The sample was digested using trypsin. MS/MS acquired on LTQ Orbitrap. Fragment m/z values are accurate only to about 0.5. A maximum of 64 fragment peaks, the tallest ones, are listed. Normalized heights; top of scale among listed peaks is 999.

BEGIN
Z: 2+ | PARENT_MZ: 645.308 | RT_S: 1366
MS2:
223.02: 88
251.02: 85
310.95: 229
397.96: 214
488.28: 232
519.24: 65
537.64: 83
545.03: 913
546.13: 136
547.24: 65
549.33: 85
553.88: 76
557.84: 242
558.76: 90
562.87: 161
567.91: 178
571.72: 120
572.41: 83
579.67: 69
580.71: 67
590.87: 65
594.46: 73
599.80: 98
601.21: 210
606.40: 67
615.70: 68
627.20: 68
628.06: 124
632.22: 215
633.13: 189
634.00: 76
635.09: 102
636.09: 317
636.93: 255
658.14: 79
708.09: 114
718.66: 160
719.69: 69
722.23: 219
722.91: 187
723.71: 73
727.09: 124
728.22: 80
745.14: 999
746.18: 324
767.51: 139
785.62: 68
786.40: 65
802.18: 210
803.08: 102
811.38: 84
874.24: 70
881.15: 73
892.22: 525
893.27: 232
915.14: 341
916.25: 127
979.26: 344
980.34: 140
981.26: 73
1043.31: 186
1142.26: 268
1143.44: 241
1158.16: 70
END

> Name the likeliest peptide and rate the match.
MDKLGSIFSYE, probability 99%

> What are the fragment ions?
745.14	y6
545.03	y4 or b5
892.22	b8
979.26	b9
915.14	y8
746.18	y6 isotope
636.09	precursor-H2O++
1142.26	b10
1143.44	b10 isotope
893.27	b8 isotope
310.95	y2
632.22	b6
397.96	y3
802.18	y7
1043.31	y9
980.34	b9 isotope
916.25	y8 isotope
727.09	y6-H2O or b7-H2O
571.72	b10++
803.08	y7 isotope
658.14	y5
874.24	b8-H2O
579.67	y10++

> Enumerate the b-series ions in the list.
b6, b8, b9 and b10.

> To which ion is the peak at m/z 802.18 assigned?
The signal at m/z 802.18 corresponds to y7, namely the last 7 residues (GSIFSYE), charge 1+.

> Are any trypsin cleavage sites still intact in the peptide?
1 skipped, after K3.